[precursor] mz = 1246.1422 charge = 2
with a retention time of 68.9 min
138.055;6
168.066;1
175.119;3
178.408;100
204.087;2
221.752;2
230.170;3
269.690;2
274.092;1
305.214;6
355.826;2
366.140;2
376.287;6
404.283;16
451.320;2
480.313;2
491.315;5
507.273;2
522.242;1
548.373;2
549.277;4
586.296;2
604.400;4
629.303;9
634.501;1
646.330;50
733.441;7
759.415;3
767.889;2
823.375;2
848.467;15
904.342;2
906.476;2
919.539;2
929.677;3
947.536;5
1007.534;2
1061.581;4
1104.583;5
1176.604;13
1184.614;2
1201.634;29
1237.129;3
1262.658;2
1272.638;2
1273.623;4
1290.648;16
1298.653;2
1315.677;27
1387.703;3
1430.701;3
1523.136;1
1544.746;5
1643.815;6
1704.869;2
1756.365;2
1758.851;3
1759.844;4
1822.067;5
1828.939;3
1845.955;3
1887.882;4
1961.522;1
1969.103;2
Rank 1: [+304.2071]-VSLEDVNDNPPTFIPPNYR
Confidence: 0.99
Next best: nothing close
Modified residues: a TMTpro tag on the N-terminus; Formula: C106[13C]7H172N26[15N]2O35; Theoretical neutral mass: 2490.2715 Da; Intensity explained: 65%; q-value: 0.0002; From protein: Protocadherin Fat 1 (FAT1, Q14517); Protein's organism: Homo sapiens; Stretches of unproven order: P16-Y18
Fragment ions:
175.119  y1
305.214  tag ion
376.287  a1
404.283  b1
491.315  b2
549.277  y4
604.400  b3
629.303  y5-NH3
646.330  y5
733.441  b4
759.415  y6
848.467  b5
906.476  y7
919.539  a6
947.536  b6
1007.534  y8
1061.581  b7
1104.583  y9
1176.604  b8
1184.614  y10-NH3
1201.634  y10
1237.129  parent-H2O 2+
1262.658  a9
1272.638  b9-H2O
1273.623  b9-NH3
1290.648  b9
1298.653  y11-NH3
1315.677  y11
1387.703  b10
1430.701  y12
1544.746  y13
1643.815  y14
1758.851  y15
1759.844  y15 isotope
1828.939  b14-NH3
1845.955  b14
1887.882  y16

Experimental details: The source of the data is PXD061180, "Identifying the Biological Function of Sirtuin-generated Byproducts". Organism: Homo sapiens. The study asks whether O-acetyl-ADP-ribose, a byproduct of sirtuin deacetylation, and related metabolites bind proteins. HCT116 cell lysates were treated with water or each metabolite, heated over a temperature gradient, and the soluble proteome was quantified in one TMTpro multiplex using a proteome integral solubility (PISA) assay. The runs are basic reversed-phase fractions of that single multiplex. The sample: strain: HCT116; material: cell lysate; extract: soluble fraction after 48-58 °C heat gradient; multiplexed treatments: water control, O-acetyl-ADP-ribose, ADP-ribose, nicotinamide, NAD, AMP (1 mM each). Peptides were generated by digestion with trypsin. For these measurements the instrument was Orbitrap Fusion Lumos and fragmentation was done by HCD.